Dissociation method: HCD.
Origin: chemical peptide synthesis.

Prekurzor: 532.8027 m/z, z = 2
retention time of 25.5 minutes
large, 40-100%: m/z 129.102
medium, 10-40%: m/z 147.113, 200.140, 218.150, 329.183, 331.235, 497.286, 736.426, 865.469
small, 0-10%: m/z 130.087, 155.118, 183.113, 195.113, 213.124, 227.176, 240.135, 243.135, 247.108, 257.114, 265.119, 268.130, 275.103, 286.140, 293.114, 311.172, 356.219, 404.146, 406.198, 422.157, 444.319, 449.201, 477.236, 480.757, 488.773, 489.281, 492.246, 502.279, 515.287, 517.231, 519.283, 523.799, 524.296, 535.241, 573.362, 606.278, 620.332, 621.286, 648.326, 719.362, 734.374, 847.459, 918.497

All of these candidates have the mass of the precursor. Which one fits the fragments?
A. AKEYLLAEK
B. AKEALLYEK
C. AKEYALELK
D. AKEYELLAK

Answer: D
The b and y ions that match come to 9 for A, 7 for B, 9 for C and 15 for D.

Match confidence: very high
What each peak is: 147.113 -> y1, 218.150 -> y2, 331.235 -> y3, 444.319 -> y4, 573.362 -> y5, 736.426 -> y6, 865.469 -> y7, 497.286 -> y8++, 200.140 -> b2, 329.183 -> b3, 492.246 -> b4, 621.286 -> b5, 734.374 -> b6, 847.459 -> b7, 918.497 -> b8, 129.102 -> y1-H2O, 130.087 -> y1-NH3, 488.773 -> y8-NH3++, 183.113 -> b2-NH3, 311.172 -> b3-H2O, 523.799 -> p-H2O++, 524.296 -> p-NH3++, 227.176 -> int. LL, 243.135 -> int. EL, 265.119 -> int. EY-CO, 275.103 -> int. EY-H2O, 293.114 -> int. EY, 356.219 -> int. ELL, 404.146 -> int. EYE-H2O, 406.198 -> int. YEL, 422.157 -> int. EYE, 519.283 -> int. YELL, 535.241 -> int. EYEL